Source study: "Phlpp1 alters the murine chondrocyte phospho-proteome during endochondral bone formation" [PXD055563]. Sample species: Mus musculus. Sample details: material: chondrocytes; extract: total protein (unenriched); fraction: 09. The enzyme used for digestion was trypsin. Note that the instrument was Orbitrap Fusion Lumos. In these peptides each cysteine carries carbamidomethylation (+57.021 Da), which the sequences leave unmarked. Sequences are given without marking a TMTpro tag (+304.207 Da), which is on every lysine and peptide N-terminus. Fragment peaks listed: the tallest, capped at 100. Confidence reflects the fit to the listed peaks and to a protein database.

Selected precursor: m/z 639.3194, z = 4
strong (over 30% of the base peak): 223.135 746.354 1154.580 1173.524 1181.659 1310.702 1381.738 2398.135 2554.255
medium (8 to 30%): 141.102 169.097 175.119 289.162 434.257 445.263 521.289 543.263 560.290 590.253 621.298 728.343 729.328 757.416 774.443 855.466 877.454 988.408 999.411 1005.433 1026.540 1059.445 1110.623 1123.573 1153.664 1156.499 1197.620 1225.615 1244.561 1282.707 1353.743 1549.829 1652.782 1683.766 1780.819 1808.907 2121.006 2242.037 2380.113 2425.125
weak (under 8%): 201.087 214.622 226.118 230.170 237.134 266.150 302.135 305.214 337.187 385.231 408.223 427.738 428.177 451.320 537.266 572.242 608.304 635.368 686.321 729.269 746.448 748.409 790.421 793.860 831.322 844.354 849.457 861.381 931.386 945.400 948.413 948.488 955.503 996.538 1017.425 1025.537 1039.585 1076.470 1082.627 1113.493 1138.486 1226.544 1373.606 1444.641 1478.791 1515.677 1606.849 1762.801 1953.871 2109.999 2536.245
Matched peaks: 175.119 y1 +R, 445.263 y4 +GGR, 223.135 y4++, 560.290 y5 +D, 746.354 y7 +GE, 861.381 y8 +D, 948.413 y9 +S, 1005.433 y10 +G, 1076.470 y11 +A, 1173.524 y12 +P, 1244.561 y13 +A, 1373.606 y14 +E, 1444.641 y15 +A, 1515.677 y16 +A, 793.860 y17++ +A, 1683.766 y18 +P, 1780.819 y19 +P, 2121.006 y22 +SPR, 434.257 b1 +E, 521.289 b2 +S, 774.443 b4 +PR, 1039.585 b7 +PPA, 1110.623 b8 +A, 1181.659 b9 +A, 1310.702 b10 +E, 1381.738 b11 +A, 1478.791 b12 +P, 1549.829 b13 +A, 1606.849 b14 +G, 1808.907 b16 +SD, 2109.999 b19 +GED, 214.622 y4-NH3++, 543.263 y5-NH3, 728.343 y7-H2O, 729.328 y7-NH3, 844.354 y8-NH3, 931.386 y9-NH3, 988.408 y10-NH3, 1059.445 y11-NH3, 1156.499 y12-NH3, 1226.544 y13-H2O, 1762.801 y19-H2O, 757.416 b4-NH3, 427.738 b5-NH3++, 746.448 a4, 1082.627 a8, 1153.664 a9, 1282.707 a10, 1353.743 a11, 2554.255 prec, 141.102 int. PA-CO, 169.097 int. PA, 201.087 int. AE, 226.118 int. PAG, 266.150 int. PPA, 337.187 int. PPAA, 408.223 int. PPAAA, 428.177 int. PAGSD, 537.266 int. PPAAAE, 305.214 tag ion
First choice: ESPRPPAAAEAPAGSDGEDGGRR
Probability: 0.99
Next best: none
Monoisotopic mass: 2553.2492 Da
Explained intensity: 69%
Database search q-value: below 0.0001
From protein: La-related protein 1 (Larp1, Q6ZQ58)
Location: 67-89
Organism: Mus musculus
Order taken from the database: P3-R4, G17-E18, G20-R22